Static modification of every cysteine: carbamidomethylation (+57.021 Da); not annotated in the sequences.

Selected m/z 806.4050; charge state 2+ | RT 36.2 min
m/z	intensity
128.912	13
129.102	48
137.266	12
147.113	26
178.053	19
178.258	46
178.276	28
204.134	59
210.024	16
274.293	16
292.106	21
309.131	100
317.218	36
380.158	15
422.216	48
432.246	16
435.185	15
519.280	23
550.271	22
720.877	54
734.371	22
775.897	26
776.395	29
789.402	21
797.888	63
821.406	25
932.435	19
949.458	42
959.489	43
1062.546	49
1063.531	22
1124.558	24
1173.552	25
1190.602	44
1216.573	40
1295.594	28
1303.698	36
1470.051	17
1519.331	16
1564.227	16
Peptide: (+43.01)-QHLQIQSSQSDLGK
Confidence: high
Mods: carbamylation on the N-terminus; Chemical formula: C66H110N22O25; Calculated mass: 1610.8012 Da; Mass error: -3.6 ppm; Matched intensity: 63%; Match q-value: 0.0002; Protein match: Glycine N-acyltransferase-like protein Keg1 (Keg1, Q9DCY0); Residues: 99-112; Protein's organism: Mus musculus; Order taken from the database: S8-Q9
Peaks accounted for:
128.912	13	?
129.102	48	y1-H2O
137.266	12	?
147.113	26	y1
178.053	19	?
178.258	46	?
178.276	28	?
204.134	59	y2
210.024	16	?
274.293	16	?
292.106	21	b2-NH3
309.131	100	b2
317.218	36	y3
380.158	15	?
422.216	48	b3
432.246	16	y4
435.185	15	?
519.280	23	y5
550.271	22	b4
720.877	54	y13²⁺
734.371	22	y7
775.897	26	?
776.395	29	?
789.402	21	?
797.888	63	p-NH3²⁺
821.406	25	y8
932.435	19	y9-NH3
949.458	42	y9
959.489	43	?
1062.546	49	y10
1063.531	22	?
1124.558	24	?
1173.552	25	?
1190.602	44	y11
1216.573	40	?
1295.594	28	b11
1303.698	36	y12
1470.051	17	?
1519.331	16	?
1564.227	16	?

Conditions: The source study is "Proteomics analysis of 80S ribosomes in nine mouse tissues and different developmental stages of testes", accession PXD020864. Sample species: Mus musculus. Sample conditions: material: kidney; time: adult; extract: 80S ribosome (monosome) proteins. Digested with trypsin. Instrument: Orbitrap Fusion Lumos (fragmentation by HCD).